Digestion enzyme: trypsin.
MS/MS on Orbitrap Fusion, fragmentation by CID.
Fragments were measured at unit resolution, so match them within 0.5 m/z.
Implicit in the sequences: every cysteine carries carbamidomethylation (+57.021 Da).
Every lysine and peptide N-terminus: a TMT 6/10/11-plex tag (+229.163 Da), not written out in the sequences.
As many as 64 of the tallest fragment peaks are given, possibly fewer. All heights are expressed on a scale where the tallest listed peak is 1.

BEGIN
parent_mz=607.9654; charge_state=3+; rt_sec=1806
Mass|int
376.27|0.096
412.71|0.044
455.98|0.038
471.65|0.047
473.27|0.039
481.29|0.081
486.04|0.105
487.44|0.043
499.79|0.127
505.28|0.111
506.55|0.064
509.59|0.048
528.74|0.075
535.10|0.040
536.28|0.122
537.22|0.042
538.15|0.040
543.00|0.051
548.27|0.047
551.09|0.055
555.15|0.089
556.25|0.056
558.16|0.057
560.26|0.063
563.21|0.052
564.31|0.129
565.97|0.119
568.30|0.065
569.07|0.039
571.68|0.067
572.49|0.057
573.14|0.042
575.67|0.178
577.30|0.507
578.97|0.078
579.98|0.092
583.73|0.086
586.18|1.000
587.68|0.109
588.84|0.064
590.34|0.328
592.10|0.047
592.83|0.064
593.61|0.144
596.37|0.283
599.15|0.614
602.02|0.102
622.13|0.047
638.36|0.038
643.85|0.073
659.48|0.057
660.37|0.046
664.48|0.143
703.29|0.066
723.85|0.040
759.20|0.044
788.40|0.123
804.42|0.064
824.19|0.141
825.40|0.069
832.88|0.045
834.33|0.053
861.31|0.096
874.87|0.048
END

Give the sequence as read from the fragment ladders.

Precursor: m/z 607.9654; charge: 3+; neutral mass: 1820.874 Da.

Reading from the C-terminal end, the y series starts at water plus a proton (19.018):
y1 376.27: +357.25 = K(+229.16)
y2 536.28: +160.01 = C(+57.02)
y3 664.48: +128.20 = Q
y4 824.19: +159.71 = C(+57.02)
Mass difference, last y ion to MH+: 997.69 = a gap, left open

b-ion series, N-terminus onward, starting at 1.007 (a proton):
b2 505.28: +504.27 = tentatively C(+57.02) + D, or F + Q, or M(+15.99) + Q, after taking off the terminal +229.16, order unknown
b4 703.29: +198.01 = tentatively P + T, or V + V, order unknown
b5 804.42: +101.13 = T
b6 861.31: +56.89 = G

Joining the ladders at b 861.31 and y 824.19: 137.39 = H

The steps fix <gap 504.27><gap 198.01>TGHCQCK, where a mass stands for residues that they leave open.

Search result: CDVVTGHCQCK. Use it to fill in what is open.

504.27 = [+229.1629]-C[+57.0215]D (calculated 504.221)
198.01 = VV (calculated 198.137)
Whole peptide: calculated 1820.874 Da, measured 1820.874.

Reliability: 99%
Assigned peaks:
- y(1), 376.27
- y(5)^2+, 481.29
- b(7)^2+, 499.79
- b(2), 505.28
- y(2), 536.28
- y(2) isotope, 537.22
- b(8)^2+, 579.98
- b(3)-H2O, 586.18
- precursor-H2O^3+, 602.02
- y(3), 664.48
- b(4), 703.29
- b(5), 804.42
- y(4), 824.19
- b(6), 861.31